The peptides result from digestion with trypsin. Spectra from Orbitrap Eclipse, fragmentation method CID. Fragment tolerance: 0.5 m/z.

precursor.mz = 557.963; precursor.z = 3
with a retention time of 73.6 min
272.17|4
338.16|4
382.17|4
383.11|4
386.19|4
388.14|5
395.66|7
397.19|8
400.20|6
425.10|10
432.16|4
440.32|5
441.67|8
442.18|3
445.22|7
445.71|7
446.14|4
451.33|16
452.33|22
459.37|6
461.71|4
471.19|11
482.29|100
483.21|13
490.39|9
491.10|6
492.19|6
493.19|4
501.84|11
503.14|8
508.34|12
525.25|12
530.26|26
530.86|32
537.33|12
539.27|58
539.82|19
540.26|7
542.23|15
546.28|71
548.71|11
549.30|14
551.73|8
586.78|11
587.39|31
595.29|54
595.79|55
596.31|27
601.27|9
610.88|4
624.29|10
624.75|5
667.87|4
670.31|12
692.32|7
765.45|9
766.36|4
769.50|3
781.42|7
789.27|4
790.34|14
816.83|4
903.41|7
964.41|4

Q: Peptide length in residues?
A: Length: 12 residues.

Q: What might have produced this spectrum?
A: (tmtpro)-WSNTNGLLGSYR 99%

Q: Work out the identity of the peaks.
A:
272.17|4 unknown
338.16|4 y(2)
382.17|4 unknown
383.11|4 unknown
386.19|4 unknown
388.14|5 unknown
395.66|7 unknown
397.19|8 unknown
400.20|6 unknown
425.10|10 y(3)
432.16|4 unknown
440.32|5 y(8)++
441.67|8 unknown
442.18|3 unknown
445.22|7 unknown
445.71|7 unknown
446.14|4 unknown
451.33|16 unknown
452.33|22 unknown
459.37|6 unknown
461.71|4 unknown
471.19|11 unknown
482.29|100 y(4)
483.21|13 y(4) M+1
490.39|9 unknown
491.10|6 unknown
492.19|6 unknown
493.19|4 unknown
501.84|11 unknown
503.14|8 unknown
508.34|12 unknown
525.25|12 unknown
530.26|26 b(7)-H2O++
530.86|32 unknown
537.33|12 unknown
539.27|58 b(7)++
539.82|19 unknown
540.26|7 unknown
542.23|15 unknown
546.28|71 unknown
548.71|11 unknown
549.30|14 unknown
551.73|8 unknown
586.78|11 unknown
587.39|31 unknown
595.29|54 y(5)
595.79|55 b(8)++
596.31|27 unknown
601.27|9 unknown
610.88|4 unknown
624.29|10 b(9)++
624.75|5 unknown
667.87|4 b(10)++
670.31|12 unknown
692.32|7 b(3)
765.45|9 y(7)
766.36|4 y(7) M+1
769.50|3 unknown
781.42|7 unknown
789.27|4 unknown
790.34|14 unknown
816.83|4 unknown
903.41|7 unknown
964.41|4 b(6)

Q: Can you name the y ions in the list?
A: y2, y3, y4, y5, y7 and y8.

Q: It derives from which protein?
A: D-alanyl-D-alanine carboxypeptidase (KY5_4136c, A0A291QCF1), residues 230 to 241.

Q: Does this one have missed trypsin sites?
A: The peptide contains none.